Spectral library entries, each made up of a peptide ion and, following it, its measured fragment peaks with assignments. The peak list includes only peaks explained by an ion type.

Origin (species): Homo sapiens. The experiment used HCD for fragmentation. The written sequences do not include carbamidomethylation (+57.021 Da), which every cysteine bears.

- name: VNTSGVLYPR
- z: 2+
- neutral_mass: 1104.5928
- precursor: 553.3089
      m/z intensità assegnazione
-----------------------------
  175.120         8        y1
  186.125         7        a2
  188.104         3 int(NT-CO)
  197.094        18    b2-NH3
  214.120        42        b2
  216.099        11   int(NT)
  228.100         2 int(TSG-H2O)
  246.110         2  int(TSG)
  255.146        11    y2-NH3
  272.173        30        y2
  297.158         3    b3-H2O
  315.169         8        b3
  435.238        34        y3
  437.748         9  y8-H2O++
  441.211         2    b5-H2O
  442.198         3    b5-NH3
  494.767        18  y9-H2O++
  540.280         2    b6-H2O
  544.301         2 precursor-H2O++
  548.323        61        y4
  647.395        17        y5
  704.414        69        y6
  773.439         2    y7-H2O
  791.448        71        y7
  874.490         8    y8-H2O
  892.496       100        y8
  988.535         6    y9-H2O
 1006.542        20        y9
END
Probability correct: 0.99

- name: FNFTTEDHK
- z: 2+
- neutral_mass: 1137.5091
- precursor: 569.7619
      m/z intensità assegnazione
-----------------------------
  120.081       100    imm. F
  129.103        16    y1-H2O
  130.087         9    y1-NH3
  147.113        16        y1
  234.125        10        a2
  245.093        17    b2-NH3
  262.119        40        b2
  266.162         7    y2-H2O
  284.172        21        y2
  350.171         7  int(FTT)
  399.198         3        y3
  496.224         3      y8++
  510.231         3        b4
  561.253         7 precursor-NH3++
  611.282         6        b5
  629.291        24        y5
  712.325         8    y6-H2O
  730.339        33        y6
  859.392         8    y7-H2O
  877.407        34        y7
  974.429         6    y8-NH3
  991.450         9        y8
END
Probability correct: 0.99

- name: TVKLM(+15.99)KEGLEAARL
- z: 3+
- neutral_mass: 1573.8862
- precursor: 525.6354
      m/z intensità assegnazione
-----------------------------
  173.128       100        a2
  201.123        17        b2
  261.128         4 int(LM(+15.99))
  359.243         4        y3
  389.221         3 int(KLM(+15.99))
  423.739         3      b7++
  430.278        23        y4
  442.303         3        b4
  452.253         2      b8++
  458.929        28    y12+++
  491.955         5    y13+++
  493.786         8      y9++
  504.304        13 precursor-CH4SO+++
  517.318         4 int(KLM(+15.99)K)
  519.634         5 precursor-H2O+++
  535.302        10 y10-CH4SO++
  541.312         4    y5-H2O
  558.294         2 y10-H2O++
  559.320        30        y5
  567.301        17     y10++
  591.846        12 y11-CH4SO++
  614.846         3 y11-H2O++
  623.844        21     y11++
  655.892        38 y12-CH4SO++
  672.404         6        y6
  678.886         5 y12-H2O++
  679.381         6 y12-NH3++
  687.892        56     y12++
  729.424        31        y7
  840.453         3    y8-H2O
  858.468        21        y8
  986.561        12        y9
 1069.599         5 y10-CH4SO
END
Probability correct: 0.99